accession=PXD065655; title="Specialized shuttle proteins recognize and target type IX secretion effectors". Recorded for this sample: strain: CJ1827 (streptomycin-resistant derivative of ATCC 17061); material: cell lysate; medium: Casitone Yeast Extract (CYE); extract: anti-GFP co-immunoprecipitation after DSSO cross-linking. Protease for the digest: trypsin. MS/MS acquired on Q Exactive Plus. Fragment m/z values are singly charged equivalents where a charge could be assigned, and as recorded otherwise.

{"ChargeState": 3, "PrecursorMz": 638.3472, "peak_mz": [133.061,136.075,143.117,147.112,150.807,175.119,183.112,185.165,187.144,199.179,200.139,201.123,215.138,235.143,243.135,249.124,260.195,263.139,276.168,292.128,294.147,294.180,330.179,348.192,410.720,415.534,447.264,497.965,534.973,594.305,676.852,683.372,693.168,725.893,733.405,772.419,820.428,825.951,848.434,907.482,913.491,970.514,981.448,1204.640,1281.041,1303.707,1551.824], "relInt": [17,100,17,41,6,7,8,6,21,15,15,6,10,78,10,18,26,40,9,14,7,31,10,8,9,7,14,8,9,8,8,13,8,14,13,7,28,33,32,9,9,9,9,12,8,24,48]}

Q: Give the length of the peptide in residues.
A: 17 amino acid residues.

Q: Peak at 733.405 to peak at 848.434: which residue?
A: Gap 115.029: aspartate (D), residue mass 115.027.

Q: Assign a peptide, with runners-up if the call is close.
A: VYVTFVVEKDGSLTDIK (confidence 99%)

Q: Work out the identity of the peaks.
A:
Imm-Y: 136.075
y1: 147.112
VT-H2O internal: 183.112
LT-CO internal: 187.144
VT internal: 201.123
LT internal: 215.138
a2: 235.143
TF internal: 249.124
y2: 260.195
b2: 263.139
VTF-H2O internal: 330.179
VTF internal: 348.192
y11-NH3 2+: 594.305
y13 2+: 725.893
y7: 733.405
y15 2+: 825.951
y8: 848.434
y16 2+: 907.482
y11: 1204.640
y12: 1303.707
y14: 1551.824

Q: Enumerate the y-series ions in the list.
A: y1, y2, y7, y8, y11, y12, y13, y14, y15 and y16.

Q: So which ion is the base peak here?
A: m/z 136.075: Imm-Y, the immonium ion of tyrosine.

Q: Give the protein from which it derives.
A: Outer membrane transport energization protein TonB (SAMN05444388_11110, A0A1M5T6L6), residues 204 to 220; it is shared, with other genes numbering 7.